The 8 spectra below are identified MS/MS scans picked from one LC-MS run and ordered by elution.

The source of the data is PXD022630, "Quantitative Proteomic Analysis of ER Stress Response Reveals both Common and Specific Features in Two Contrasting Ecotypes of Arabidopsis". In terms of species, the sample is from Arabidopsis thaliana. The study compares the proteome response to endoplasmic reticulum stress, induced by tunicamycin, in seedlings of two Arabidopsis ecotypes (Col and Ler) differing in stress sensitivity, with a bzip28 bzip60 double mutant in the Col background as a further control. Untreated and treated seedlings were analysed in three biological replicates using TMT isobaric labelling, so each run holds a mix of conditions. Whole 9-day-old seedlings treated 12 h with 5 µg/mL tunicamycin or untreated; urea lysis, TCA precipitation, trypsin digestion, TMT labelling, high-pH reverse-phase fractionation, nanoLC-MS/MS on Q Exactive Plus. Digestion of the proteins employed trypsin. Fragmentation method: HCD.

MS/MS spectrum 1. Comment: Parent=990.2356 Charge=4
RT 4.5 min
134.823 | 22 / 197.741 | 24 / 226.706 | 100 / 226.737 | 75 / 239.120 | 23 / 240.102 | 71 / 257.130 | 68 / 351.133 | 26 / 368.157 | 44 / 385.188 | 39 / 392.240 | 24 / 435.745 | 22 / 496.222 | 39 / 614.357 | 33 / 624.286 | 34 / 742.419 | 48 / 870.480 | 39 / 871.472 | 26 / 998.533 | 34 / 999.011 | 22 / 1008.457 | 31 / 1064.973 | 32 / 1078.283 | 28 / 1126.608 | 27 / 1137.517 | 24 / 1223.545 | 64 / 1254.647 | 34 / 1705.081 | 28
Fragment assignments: y9 (1008.46), y11 (1223.55), b3 (614.36), b4 (742.42), b5 (870.48), b6 (998.53), b7 (1126.61), b8 (1254.65), y9-NH3^2+ (496.22), internal QQQ (385.19), b5 M+1 (871.47)
Leading candidate: [+229.1629]-QQQQQQQQQQQQQQQQQQTVSQNTNSDQSSR
Confidence in the match: 0.90
Modified residues: a TMT 6/10/11-plex tag on the N-terminus | Theoretical neutral mass: 3956.8508 Da | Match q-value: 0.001 | Order not fixed by the main ion series: Q1-Q3, Q9-V20, S21-Q22, N23-R31

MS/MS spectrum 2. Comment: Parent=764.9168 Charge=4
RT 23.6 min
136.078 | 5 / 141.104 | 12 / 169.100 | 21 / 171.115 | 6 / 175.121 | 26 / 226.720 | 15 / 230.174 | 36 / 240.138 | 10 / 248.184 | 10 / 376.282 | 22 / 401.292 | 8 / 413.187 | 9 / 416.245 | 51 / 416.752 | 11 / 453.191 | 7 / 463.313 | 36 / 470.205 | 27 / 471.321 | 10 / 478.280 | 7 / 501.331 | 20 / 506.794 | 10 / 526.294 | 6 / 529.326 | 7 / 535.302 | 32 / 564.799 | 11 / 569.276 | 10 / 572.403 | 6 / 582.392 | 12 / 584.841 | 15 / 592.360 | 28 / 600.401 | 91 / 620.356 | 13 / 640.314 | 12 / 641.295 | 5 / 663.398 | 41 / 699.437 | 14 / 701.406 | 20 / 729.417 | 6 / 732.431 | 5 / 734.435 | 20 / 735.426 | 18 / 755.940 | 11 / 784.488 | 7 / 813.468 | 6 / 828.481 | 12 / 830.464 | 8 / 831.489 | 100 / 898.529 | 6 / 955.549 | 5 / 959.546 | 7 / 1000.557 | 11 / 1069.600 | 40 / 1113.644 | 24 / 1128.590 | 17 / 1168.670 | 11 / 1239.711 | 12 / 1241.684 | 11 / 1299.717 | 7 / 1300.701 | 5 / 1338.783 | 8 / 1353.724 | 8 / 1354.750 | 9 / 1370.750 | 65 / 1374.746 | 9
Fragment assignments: y1 (376.28), y2 (463.31), y3 (592.36), y4 (663.40), y5 (734.44), y6 (831.49), y6^2+ (416.25), y8 (959.55), b3 (501.33), b4 (600.40), b6 (784.49), b8 (898.53), b9 (955.55), b11 (1069.60), b12 (1168.67), b13 (1239.71), b14 (1338.78), b4-H2O (582.39), a4 (572.40), internal AP-CO (141.10), internal AP (169.10), internal VA (171.12), internal APA (240.14), internal PSGGGG (413.19), cleaved tag (230.17), y6^2+ M+1 (416.75), y5 M+1 (735.43)
Leading candidate: [+229.1629]-LASVPSGGGGGVAVASATSGGGGGGGAPAAESK[+229.1629]
Confidence in the match: 0.99
Modified residues: a TMT 6/10/11-plex tag on the N-terminus and a TMT 6/10/11-plex tag on K33 | Theoretical neutral mass: 3055.5940 Da | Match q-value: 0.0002 | Order not fixed by the main ion series: L1-S3, P5-S6, A15-G25, G26-A27

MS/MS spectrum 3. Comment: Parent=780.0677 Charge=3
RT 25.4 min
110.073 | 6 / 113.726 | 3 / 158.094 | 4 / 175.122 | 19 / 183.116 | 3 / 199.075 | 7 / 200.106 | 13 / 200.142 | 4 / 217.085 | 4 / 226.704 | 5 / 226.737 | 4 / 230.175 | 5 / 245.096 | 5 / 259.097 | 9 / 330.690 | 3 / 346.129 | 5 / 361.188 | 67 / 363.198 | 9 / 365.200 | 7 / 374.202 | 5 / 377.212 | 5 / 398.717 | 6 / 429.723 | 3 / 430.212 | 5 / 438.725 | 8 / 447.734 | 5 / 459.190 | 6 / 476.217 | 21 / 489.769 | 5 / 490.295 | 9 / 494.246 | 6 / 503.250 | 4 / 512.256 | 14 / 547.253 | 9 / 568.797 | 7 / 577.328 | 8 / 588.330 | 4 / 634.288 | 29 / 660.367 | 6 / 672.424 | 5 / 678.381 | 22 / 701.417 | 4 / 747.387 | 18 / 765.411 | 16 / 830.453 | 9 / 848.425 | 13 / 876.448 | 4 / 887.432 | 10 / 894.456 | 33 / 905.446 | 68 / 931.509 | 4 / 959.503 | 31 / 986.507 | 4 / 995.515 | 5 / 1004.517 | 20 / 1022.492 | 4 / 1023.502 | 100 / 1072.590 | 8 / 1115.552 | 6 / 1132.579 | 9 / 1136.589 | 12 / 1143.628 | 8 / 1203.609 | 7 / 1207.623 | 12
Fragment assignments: y1 (175.12), y3 (361.19), b1 (377.21), b2 (490.30), b3 (577.33), b4 (678.38), b5 (765.41), b6 (894.46), b7 (1023.50), b8 (1136.59), b9 (1207.62), y1-NH3 (158.09), y9-NH3 (887.43), y10-NH3 (986.51), b4-H2O (660.37), b5-CH4SO (701.42), b6-CH4SO (830.45), b6-H2O (876.45), b7-CH4SO (959.50), b8-CH4SO (1072.59), b9-CH4SO (1143.63), a7 (995.52), internal SE-H2O (199.08), internal AQ (200.11), internal SE (217.09), internal EE (259.10), internal SEE (346.13), cleaved tag (230.18)
Leading candidate: [+229.1629]-M[+15.9949]ISTSEEIAQVGTISANGER
Confidence in the match: 0.99
Modified residues: a TMT 6/10/11-plex tag on the N-terminus and oxidation on M1 | Theoretical neutral mass: 2337.1685 Da | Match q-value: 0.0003 | Order not fixed by the main ion series: Q10-N17, G18-E19

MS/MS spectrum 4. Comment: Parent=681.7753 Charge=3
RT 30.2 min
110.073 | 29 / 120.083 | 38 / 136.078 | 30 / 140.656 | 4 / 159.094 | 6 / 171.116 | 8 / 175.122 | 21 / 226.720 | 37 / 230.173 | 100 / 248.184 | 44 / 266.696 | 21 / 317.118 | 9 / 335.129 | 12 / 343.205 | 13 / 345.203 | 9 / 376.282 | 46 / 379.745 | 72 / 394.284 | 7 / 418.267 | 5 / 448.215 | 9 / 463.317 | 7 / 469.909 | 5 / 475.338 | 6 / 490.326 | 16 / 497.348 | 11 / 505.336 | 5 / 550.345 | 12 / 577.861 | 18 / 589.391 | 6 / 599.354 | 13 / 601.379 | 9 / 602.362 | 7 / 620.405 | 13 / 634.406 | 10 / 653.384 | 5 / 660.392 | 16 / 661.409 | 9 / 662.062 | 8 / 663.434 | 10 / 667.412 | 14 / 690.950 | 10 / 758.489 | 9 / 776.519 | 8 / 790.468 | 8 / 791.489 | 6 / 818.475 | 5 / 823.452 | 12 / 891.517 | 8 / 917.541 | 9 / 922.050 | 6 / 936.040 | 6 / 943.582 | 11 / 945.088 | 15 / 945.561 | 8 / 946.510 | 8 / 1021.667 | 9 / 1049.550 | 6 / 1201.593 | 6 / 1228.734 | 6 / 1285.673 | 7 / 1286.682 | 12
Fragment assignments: y1 (376.28), y2 (463.32), y3 (550.35), y4 (663.43), y5 (776.52), b1 (345.20), b6^2+ (577.86), b7^2+ (634.41), b8^2+ (690.95), cleaved tag (230.17)
Leading candidate: [+229.1629]-DLK[+229.1629]PQNLLLSSK[+229.1629]
Confidence in the match: 0.99
Modified residues: a TMT 6/10/11-plex tag on the N-terminus, a TMT 6/10/11-plex tag on K3 and a TMT 6/10/11-plex tag on K12 | Theoretical neutral mass: 2042.2708 Da | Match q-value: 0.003 | Order not fixed by the main ion series: L2-N6

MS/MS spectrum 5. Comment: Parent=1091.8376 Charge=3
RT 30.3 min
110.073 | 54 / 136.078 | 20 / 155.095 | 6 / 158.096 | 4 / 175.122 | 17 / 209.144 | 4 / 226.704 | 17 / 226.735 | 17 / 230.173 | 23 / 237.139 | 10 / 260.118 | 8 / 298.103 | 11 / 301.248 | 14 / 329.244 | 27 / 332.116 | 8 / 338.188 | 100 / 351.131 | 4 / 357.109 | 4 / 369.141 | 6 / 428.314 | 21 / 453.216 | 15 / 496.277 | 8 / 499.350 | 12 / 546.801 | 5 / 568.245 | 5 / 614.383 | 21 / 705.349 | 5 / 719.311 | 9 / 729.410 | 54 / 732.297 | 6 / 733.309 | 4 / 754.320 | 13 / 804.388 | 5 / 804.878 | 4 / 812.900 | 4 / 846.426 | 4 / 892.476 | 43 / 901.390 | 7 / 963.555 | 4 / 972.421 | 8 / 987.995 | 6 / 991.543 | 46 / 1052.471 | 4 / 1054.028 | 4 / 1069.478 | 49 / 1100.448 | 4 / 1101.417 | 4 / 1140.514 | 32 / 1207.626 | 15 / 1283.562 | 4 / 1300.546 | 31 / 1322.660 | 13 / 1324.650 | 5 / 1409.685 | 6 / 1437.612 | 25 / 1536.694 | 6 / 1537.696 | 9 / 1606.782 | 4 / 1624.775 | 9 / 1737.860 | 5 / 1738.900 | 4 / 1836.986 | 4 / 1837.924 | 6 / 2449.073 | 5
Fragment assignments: y1 (175.12), y2 (338.19), y3 (453.22), y4 (568.25), y6 (754.32), y7 (901.39), y8 (972.42), y9 (1069.48), y10 (1140.51), y11 (1300.55), y12 (1437.61), y12^2+ (719.31), y13 (1536.69), b1 (329.24), b2 (428.31), b3 (499.35), b4 (614.38), b5 (729.41), b6 (892.48), b7 (991.54), b9 (1207.63), b10 (1322.66), b11 (1409.69), b14 (1624.78), b15 (1737.86), y1-NH3 (158.10), b14-H2O (1606.78), a1 (301.25), a7 (963.56), internal VH-CO (209.14), internal VH (237.14), internal HC[+57.0215] (298.10), internal TDD (332.12), internal HC[+57.0215]A (369.14), H immonium (110.07), Y immonium (136.08), cleaved tag (230.17), y13 M+1 (1537.70)
Leading candidate: [+229.1629]-VVADDYVTDDSGTGIVHC[+57.0215]APAFGEDDYR
Confidence in the match: 0.90
Modified residues: a TMT 6/10/11-plex tag on the N-terminus and carbamidomethylation on C18 | Theoretical neutral mass: 3272.4771 Da | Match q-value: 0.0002 | Order not fixed by the main ion series: T8-D9, G12-G14, G23-E24

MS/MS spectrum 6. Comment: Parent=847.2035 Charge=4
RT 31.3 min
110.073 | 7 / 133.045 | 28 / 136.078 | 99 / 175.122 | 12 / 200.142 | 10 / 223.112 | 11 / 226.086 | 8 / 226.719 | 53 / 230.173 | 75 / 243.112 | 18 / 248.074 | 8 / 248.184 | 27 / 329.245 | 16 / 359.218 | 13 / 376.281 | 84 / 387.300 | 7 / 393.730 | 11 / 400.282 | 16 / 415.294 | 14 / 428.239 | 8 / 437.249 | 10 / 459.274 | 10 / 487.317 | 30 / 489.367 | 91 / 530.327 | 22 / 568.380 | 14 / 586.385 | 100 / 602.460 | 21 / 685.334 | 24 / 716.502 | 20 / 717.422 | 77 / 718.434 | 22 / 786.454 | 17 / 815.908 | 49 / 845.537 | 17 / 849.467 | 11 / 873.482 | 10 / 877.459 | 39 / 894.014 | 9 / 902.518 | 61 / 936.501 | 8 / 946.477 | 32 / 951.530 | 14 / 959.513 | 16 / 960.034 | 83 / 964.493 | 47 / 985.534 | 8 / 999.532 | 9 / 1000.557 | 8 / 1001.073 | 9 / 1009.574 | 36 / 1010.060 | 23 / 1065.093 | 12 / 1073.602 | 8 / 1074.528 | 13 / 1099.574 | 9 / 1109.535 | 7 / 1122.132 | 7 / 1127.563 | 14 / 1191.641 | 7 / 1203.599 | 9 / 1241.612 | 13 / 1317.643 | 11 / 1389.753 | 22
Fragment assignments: y1 (376.28), y2 (489.37), y3 (602.46), y4 (716.50), y5 (845.54), y8 (1191.64), y10 (1389.75), y12^2+ (902.52), b1 (329.25), b2 (400.28), b3 (487.32), b4 (586.39), b5 (717.42), b6 (877.46), b7 (964.49), b8 (1127.56), b9 (1241.61), y12-NH3^2+ (894.01), y14-NH3^2+ (1000.56), b4-H2O (568.38), b7-H2O (946.48), b8-H2O (1109.54), a6 (849.47), a7 (936.50), a8 (1099.57), internal NQ (243.11), internal C[+57.0215]S (248.07), internal GK[+229.1629]-CO (387.30), internal GK[+229.1629] (415.29), C(cam) immonium (133.05), Y immonium (136.08), cleaved tag (230.17), b5 M+1 (718.43), y14-NH3^2+ M+1 (1001.07)
Leading candidate: [+229.1629]-VASVMC[+57.0215]SYNQVNGK[+229.1629]PTC[+57.0215]ADENLLK[+229.1629]
Confidence in the match: 0.99
Modified residues: a TMT 6/10/11-plex tag on the N-terminus, carbamidomethylation on C6, a TMT 6/10/11-plex tag on K14, carbamidomethylation on C17 and a TMT 6/10/11-plex tag on K24 | Theoretical neutral mass: 3384.7449 Da | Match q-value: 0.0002 | Order not fixed by the main ion series: Q10-N12, G13-K14, P15-T16, C17-D19

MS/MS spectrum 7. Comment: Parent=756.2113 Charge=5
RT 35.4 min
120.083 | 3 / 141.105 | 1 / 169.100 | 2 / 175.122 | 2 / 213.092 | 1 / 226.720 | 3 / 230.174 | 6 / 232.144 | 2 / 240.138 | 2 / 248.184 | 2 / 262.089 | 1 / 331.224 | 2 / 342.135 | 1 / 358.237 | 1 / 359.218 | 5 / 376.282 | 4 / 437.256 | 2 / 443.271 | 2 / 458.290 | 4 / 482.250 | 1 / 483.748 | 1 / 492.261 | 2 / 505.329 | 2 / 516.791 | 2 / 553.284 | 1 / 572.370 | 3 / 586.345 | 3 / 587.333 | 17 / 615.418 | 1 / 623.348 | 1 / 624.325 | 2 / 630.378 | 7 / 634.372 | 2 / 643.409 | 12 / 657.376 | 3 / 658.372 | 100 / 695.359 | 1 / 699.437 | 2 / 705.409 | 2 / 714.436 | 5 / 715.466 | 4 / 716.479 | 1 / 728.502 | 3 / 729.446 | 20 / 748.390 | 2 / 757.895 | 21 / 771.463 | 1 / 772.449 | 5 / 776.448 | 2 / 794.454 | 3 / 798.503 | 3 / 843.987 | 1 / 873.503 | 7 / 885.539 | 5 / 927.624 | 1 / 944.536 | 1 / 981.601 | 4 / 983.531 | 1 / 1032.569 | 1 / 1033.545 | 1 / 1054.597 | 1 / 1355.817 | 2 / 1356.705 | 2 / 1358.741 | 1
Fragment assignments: y1 (376.28), y2 (505.33), y3 (634.37), y4 (705.41), y5 (776.45), y6 (873.50), y6^2+ (437.26), y7 (944.54), b5 (772.45), b6 (885.54), b7 (1032.57), cleaved tag (230.17)
Leading candidate: [+229.1629]-NVTDLIM[+15.9949]NVGAGGGGGAPVAAAAPAAGGGAAAAPAAEEK[+229.1629]
Confidence in the match: 0.90
Modified residues: a TMT 6/10/11-plex tag on the N-terminus, oxidation on M7 and a TMT 6/10/11-plex tag on K39 | Theoretical neutral mass: 3775.9569 Da | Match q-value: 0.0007 | Order not fixed by the main ion series: N1-L5, N8-A32

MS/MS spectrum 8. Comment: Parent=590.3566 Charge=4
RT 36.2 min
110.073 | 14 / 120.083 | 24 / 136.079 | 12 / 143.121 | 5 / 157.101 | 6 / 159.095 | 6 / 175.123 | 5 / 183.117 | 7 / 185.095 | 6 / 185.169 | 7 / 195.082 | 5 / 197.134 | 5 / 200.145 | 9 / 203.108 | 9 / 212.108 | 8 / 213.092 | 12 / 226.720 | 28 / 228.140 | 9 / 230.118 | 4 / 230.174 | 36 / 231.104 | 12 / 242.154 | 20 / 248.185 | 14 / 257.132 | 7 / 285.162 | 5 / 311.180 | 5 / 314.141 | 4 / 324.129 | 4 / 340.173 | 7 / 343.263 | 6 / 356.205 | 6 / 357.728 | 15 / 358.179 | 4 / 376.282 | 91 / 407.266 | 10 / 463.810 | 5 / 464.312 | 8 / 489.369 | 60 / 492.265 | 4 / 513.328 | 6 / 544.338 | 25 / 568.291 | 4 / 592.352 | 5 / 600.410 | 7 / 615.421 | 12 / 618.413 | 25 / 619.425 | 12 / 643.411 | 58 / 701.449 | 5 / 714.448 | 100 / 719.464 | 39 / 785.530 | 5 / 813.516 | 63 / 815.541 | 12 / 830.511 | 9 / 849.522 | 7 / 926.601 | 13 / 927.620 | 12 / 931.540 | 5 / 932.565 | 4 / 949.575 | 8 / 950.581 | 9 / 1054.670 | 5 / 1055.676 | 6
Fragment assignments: y1 (376.28), y2 (489.37), y3 (618.41), y4 (719.46), y6 (949.58), b1 (343.26), b4 (544.34), b5 (643.41), b6 (714.45), b7 (813.52), b8 (926.60), b9 (1054.67), y3-H2O (600.41), y4-H2O (701.45), y5-H2O (830.51), y6-H2O (931.54), a5 (615.42), a7 (785.53), internal GV (157.10), internal QV-CO (200.15), internal TE-CO (203.11), internal QT-H2O (212.11), internal TE-H2O (213.09), internal QV (228.14), internal QT (230.12), internal TE (231.10), internal IQ (242.15), internal GAQ (257.13), internal QVG (285.16), internal QVGA (356.21), internal GAQT (358.18), cleaved tag (230.17), y3 M+1 (619.43), y6 M+1 (950.58)
Leading candidate: [+229.1629]-LSGGVAVIQVGAQTETELK[+229.1629]
Confidence in the match: 0.99
Modified residues: a TMT 6/10/11-plex tag on the N-terminus and a TMT 6/10/11-plex tag on K19 | Theoretical neutral mass: 2357.3572 Da | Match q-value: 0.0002 | Order not fixed by the main ion series: S2-G4, V10-Q13, T14-E15